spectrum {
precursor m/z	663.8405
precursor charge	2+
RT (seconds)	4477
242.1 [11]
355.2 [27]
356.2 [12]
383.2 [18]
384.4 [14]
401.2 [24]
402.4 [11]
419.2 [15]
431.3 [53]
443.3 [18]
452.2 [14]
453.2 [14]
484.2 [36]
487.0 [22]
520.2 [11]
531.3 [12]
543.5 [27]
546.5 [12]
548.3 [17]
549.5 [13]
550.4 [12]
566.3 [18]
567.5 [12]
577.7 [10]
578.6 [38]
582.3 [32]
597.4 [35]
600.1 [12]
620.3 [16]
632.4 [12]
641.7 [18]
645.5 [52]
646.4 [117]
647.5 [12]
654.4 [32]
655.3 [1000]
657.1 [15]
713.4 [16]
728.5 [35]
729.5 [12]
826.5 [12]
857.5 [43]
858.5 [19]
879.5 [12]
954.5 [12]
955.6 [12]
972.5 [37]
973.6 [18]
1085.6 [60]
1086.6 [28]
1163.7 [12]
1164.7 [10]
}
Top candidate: QILDEMLEAHK
Probability correct: 0.99
Modified residues: none; Formula: C57H95N15O19S; Error: +1.1 ppm; Share of listed intensity explained: 62%; Bond coverage: 6 of 10; Protein: 6-phospho-beta-glucosidase (HNR31_003242, A0A7V9Z9A0); Species: Thermaerobacillus caldiproteolyticus; Precursor neutral mass: 1325.666 Da; Stretches of unproven order: Q1-I2, E8-K11
Matched peaks: prec-H2O++ (655.3); y9 (1085.6); y7 (857.5); y4 (484.2); y6 (728.5); y5 (597.4); b5-NH3 (582.3); y9 iso1 (1086.6); y9++ (543.5); y8++ (487.0); y7 iso1 (858.5); y6 iso1 (729.5)

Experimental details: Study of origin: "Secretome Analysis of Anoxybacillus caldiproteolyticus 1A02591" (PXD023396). The sample comes from Thermaerobacillus caldiproteolyticus. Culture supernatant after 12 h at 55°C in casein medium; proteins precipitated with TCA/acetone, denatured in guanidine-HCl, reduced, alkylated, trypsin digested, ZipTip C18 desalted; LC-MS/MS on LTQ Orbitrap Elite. Recorded for this sample: strain: 1A02591; material: culture supernatant (secretome); medium: casein medium (0.3% casein, 0.2% yeast extract, artificial seawater, pH 7.5); time: 12 h growth at 55°C; extract: TCA/acetone precipitated proteins, trypsin digest; genome: JAEILW000000000. The protease here was trypsin. MS/MS on LTQ Orbitrap Elite, fragmentation by CID. Expect fragment mass errors of up to 0.5 m/z.